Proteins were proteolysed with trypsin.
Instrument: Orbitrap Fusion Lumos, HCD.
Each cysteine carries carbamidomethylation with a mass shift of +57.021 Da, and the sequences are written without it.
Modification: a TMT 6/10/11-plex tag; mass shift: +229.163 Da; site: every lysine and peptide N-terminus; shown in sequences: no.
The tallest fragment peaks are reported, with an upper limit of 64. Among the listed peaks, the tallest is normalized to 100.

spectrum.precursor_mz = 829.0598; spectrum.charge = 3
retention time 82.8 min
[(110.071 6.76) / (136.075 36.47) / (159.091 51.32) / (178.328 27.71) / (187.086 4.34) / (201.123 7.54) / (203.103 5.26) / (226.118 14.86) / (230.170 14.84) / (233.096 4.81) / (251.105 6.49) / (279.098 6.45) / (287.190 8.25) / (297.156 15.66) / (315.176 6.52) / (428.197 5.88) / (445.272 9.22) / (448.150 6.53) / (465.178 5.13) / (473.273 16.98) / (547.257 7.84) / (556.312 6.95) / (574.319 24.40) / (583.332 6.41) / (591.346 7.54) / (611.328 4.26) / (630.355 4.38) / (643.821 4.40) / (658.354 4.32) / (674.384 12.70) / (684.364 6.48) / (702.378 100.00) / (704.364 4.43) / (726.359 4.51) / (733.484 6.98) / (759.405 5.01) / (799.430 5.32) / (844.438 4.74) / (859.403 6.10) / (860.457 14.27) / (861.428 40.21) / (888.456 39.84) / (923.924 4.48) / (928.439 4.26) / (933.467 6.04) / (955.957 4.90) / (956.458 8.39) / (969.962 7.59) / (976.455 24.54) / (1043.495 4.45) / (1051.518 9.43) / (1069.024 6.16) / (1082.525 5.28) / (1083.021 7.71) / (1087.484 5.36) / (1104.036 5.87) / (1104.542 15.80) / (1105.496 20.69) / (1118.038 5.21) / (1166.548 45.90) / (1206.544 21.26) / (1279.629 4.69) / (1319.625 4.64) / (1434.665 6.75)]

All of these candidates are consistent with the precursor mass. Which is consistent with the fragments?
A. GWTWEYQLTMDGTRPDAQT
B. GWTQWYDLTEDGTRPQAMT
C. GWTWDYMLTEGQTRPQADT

Pick B, GWTQWYDLTEDGTRPQAMT.

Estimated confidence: high, 99%
Matched peaks:
b4	702.378
imm(W)	159.091
b7	1166.548
y8	861.428
b5	888.456
imm(Y)	136.075
y9	976.455
b3	574.319
y11	1206.544
y10	1105.496
b2	473.273
int. PQA	297.156
int. PQ	226.118
whole tag	230.170
a5	860.457
a4	674.384
b6	1051.518
a2	445.272
b1	287.190
y5	547.257
b16(2+) 13C	1083.021
b14(2+)	969.962
b3-18	556.312
y13	1434.665
int. GTR	315.176
y2	251.105
b4-18	684.364
int. YD	279.098
int. PQAM	428.197
y10-18	1087.484
b16(2+)	1082.525
b17(2+)	1118.038
int. WYD	465.178
y2-18	233.096
b8	1279.629
y12	1319.625